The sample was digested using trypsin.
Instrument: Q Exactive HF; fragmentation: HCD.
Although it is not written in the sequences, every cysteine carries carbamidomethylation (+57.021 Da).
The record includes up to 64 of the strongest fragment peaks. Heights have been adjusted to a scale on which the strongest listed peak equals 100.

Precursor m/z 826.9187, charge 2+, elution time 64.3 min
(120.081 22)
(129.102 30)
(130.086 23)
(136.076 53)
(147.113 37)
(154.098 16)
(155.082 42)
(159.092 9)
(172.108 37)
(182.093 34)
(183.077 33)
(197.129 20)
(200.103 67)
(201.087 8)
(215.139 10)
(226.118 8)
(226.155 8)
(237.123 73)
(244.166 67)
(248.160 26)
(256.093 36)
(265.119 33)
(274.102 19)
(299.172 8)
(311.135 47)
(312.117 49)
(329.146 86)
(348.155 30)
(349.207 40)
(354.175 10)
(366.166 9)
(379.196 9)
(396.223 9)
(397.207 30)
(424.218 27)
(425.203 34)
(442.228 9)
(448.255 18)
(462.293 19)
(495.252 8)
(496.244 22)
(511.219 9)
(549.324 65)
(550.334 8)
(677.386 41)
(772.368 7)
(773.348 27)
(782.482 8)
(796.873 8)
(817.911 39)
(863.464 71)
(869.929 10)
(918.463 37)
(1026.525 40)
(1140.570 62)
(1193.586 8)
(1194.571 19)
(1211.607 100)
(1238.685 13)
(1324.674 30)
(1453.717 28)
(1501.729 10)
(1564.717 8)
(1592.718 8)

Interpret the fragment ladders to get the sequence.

In neutral form, the 2+ precursor at m/z 826.9187 has a mass of 1651.823 Da.

y series, reading in from the C-terminus, initial value water plus a proton (19.018):
y1 147.113: +128.095 = K
y2 248.160: +101.047 = T
y3 349.207: +101.047 = T
y4 462.293: +113.086 = L/I
y5 549.324: +87.031 = S
y6 677.386: +128.062 = Q
y7 863.464: +186.078 = W
y8 1026.525: +163.061 = Y
y9 1140.570: +114.045 = N
y10 1211.607: +71.037 = A
y12 1453.717: +242.110 = a mass that would fit E + L/I, or N + Q
End of the y ladder to MH+: 199.11 = a mass that would fit A + K, or A + Q

b ions: N-terminus first, starting mass one proton (1.007):
b2 200.103: +199.096 = a mass that would fit A + Q
b3 329.146: +129.043 = E
b4 442.228: +113.082 = L/I

Together the steps give [199.096 Da]ELANYWQSLTTK, with each open stretch written as its mass. Any L could be I.

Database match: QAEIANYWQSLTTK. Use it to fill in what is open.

The gap of 199.096 is QA, calculated 199.096.
Whole peptide: calculated 1651.821 Da, measured 1651.823.

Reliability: near certain
Explained peaks: 129.102 y(1)-H2O, 130.086 y(1)-NH3, 136.076 imm Y, 147.113 y(1), 159.092 imm W, 172.108 a(2), 182.093 b(2)-H2O, 183.077 b(2)-NH3, 197.129 int LT-H2O, 200.103 b(2), 201.087 int AE, 215.139 int LT, 248.160 y(2), 299.172 int IAN, 311.135 b(3)-H2O, 312.117 b(3)-NH3, 329.146 b(3), 349.207 y(3), 424.218 b(4)-H2O, 425.203 b(4)-NH3, 442.228 b(4), 462.293 y(4), 495.252 b(5)-H2O, 496.244 b(5)-NH3, 549.324 y(5), 677.386 y(6), 772.368 b(7)-H2O, 773.348 b(7)-NH3, 817.911 precursor-H2O²⁺, 863.464 y(7), 1026.525 y(8), 1140.570 y(9), 1193.586 y(10)-H2O, 1194.571 y(10)-NH3, 1211.607 y(10), 1453.717 y(12)